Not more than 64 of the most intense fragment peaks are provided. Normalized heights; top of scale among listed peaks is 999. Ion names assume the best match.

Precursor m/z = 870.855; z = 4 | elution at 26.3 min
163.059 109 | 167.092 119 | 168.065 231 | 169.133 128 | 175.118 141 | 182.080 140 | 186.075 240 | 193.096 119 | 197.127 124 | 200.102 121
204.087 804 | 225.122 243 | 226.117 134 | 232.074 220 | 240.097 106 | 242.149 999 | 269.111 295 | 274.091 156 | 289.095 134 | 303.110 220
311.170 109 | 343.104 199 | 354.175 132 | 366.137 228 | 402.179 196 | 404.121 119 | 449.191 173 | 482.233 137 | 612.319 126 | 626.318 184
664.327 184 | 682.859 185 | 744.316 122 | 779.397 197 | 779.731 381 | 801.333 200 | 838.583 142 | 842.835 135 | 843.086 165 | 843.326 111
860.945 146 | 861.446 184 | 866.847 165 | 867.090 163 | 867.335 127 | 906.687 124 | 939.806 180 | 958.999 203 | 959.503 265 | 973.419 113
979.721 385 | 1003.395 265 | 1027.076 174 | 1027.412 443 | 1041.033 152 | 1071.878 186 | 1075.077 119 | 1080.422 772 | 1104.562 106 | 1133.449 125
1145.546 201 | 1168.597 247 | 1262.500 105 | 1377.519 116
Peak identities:
y1+: 175.12
int(AAG): 200.10
b2-NH3+: 225.12
b2+: 242.15
int(C[Carbamidomethyl]AA): 303.11
b3+: 402.18
int(C[Carbamidomethyl]QD): 404.12
y3+: 449.19
y5+: 744.32
y6+: 801.33
y14++: 867.34
y8+: 973.42
y24+++: 979.72
y25+++: 1003.40
y26+++: 1027.08
y26+++ M+1: 1027.41
y27+++: 1080.42
y9+: 1133.45
y10+: 1262.50
y11+: 1377.52
Ranking:
1. IQC[Carbamidomethyl]AAGYEQSEHNVC[Carbamidomethyl]QDIDEC[Carbamidomethyl]TAGTH[Carbamidomethyl]NC[Carbamidomethyl]R (40%)
2. none of these (60%)
Observed mass: 3479.391 Da

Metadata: Proteins were proteolysed with trypsin. The technique used to fragment the peptides was HCD.